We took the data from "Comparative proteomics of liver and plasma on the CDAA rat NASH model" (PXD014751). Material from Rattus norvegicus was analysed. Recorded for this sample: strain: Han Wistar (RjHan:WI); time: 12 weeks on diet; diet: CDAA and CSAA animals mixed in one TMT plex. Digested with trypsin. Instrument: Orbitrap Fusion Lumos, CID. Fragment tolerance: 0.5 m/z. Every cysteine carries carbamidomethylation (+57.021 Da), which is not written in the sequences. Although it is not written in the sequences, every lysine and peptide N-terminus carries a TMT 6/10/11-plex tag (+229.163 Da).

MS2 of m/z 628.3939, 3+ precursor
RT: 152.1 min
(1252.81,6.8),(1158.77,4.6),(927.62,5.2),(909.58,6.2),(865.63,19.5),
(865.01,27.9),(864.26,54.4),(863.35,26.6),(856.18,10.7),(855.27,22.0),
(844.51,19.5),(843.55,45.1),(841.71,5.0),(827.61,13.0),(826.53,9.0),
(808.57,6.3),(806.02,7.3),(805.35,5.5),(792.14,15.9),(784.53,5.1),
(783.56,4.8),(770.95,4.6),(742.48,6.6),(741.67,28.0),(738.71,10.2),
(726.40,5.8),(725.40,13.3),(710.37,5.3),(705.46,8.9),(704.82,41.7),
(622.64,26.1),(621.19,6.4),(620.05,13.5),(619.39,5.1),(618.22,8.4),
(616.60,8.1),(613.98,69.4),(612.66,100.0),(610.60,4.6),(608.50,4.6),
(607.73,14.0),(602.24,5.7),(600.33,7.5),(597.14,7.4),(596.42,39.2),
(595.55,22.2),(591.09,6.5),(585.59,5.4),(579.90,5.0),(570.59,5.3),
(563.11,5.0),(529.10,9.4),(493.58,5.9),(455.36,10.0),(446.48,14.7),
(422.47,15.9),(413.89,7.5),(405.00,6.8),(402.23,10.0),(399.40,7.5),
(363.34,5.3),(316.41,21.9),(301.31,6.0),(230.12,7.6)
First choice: ATPLLTTLPDKVR
Est. probability: 0.99
Alternative assignments: none
Mods: only the fixed ones | Molecular formula: C80[13C]8H153N19[15N]2O23 | Error: -3.1 ppm | Explained intensity: 41% | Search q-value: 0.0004 | Species: Rattus norvegicus | Termini: one end was not made by the enzyme | Residues whose order the peaks leave open: P3-L4, P9-D10, K11-V12
Ions assigned:
301.31 b1
316.41 y3(2+)
402.23 b2
413.89 b6(2+)
422.47 y5(2+)
455.36 b7-H2O(2+)
579.90 y8(2+)
612.66 b4
622.64 prec-H2O(3+)
725.40 b5
726.40 b5 M+1
741.67 y11(2+)
792.14 y12(2+)
808.57 b6-H2O
826.53 b6
843.55 y5
844.51 y5 M+1
855.27 b12(2+)
909.58 b7-H2O
927.62 b7
1158.77 y8
1252.81 b10